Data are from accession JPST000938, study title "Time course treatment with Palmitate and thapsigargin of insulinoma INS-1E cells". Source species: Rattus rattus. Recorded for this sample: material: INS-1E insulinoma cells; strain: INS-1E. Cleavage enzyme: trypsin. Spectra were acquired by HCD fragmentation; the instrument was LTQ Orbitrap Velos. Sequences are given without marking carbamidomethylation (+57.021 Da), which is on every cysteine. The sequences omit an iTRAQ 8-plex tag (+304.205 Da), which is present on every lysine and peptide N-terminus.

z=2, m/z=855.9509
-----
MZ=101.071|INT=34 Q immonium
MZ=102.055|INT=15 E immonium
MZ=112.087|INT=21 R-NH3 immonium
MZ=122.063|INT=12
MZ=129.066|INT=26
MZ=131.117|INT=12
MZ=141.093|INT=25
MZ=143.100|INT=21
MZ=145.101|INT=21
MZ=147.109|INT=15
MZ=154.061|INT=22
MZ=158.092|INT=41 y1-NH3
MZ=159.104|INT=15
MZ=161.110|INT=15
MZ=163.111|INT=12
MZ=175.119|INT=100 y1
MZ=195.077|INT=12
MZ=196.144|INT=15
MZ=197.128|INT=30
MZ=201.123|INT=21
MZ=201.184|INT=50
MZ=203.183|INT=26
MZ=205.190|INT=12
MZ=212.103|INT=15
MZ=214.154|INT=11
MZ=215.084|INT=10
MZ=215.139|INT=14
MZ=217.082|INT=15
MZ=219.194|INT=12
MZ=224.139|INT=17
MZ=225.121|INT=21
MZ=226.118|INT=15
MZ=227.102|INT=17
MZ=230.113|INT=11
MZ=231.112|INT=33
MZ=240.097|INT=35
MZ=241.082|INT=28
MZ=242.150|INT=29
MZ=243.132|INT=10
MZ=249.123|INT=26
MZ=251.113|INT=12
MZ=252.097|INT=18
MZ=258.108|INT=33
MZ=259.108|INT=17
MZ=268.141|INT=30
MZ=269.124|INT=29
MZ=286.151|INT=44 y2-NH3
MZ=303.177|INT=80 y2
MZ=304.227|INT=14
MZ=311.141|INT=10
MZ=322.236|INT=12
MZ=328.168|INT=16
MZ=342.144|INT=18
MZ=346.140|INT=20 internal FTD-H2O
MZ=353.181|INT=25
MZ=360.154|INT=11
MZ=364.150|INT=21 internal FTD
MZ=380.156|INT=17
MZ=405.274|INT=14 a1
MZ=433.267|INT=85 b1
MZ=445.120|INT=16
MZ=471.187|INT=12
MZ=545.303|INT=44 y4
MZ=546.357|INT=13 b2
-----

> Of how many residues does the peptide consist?
A total of 11 residues.

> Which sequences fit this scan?
QLQEFTDLEQR
Probability correct: 99%

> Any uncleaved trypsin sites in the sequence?
No missed sites.